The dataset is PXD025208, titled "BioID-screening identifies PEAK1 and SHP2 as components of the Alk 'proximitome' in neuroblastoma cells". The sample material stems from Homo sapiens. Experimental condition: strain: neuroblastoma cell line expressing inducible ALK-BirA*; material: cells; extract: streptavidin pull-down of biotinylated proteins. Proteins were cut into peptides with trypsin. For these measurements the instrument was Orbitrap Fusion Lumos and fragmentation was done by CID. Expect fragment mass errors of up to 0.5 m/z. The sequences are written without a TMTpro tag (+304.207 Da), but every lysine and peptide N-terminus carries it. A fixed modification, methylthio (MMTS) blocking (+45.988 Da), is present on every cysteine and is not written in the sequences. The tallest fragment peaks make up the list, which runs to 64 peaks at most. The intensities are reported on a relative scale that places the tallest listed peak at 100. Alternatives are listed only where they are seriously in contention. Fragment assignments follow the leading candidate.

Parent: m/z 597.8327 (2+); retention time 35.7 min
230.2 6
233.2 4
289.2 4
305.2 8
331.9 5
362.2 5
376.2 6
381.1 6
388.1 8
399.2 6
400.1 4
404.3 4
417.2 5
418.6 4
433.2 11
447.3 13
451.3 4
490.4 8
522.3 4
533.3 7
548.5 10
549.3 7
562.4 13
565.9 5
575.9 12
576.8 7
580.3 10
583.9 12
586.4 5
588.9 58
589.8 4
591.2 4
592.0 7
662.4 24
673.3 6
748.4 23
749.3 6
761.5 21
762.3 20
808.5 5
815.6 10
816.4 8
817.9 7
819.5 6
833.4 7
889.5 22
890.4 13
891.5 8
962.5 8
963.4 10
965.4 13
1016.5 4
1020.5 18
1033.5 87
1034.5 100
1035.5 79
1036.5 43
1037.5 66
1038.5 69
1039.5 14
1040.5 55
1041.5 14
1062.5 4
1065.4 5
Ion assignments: prec-H2O(2+) (588.9), b5 (662.4), b7 (889.5), b6 (761.5), y7 (762.3), b8 (1020.5), b7+i (890.4), b2 (433.2), b3 (490.4), y4 (533.3), y8 (833.4), b1 (362.2), b4 (591.2), y2-NH3 (289.2)
Peptide: GAGTAVQMR (firm, 99%)
Modified residues: only the fixed ones | Monoisotopic mass: 1193.6511 Da | Mass error: -0.2 ppm | Intensity explained: 21% | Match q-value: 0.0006 | From protein: Protein scribble homolog (SCRIB, Q14160) | Organism: Homo sapiens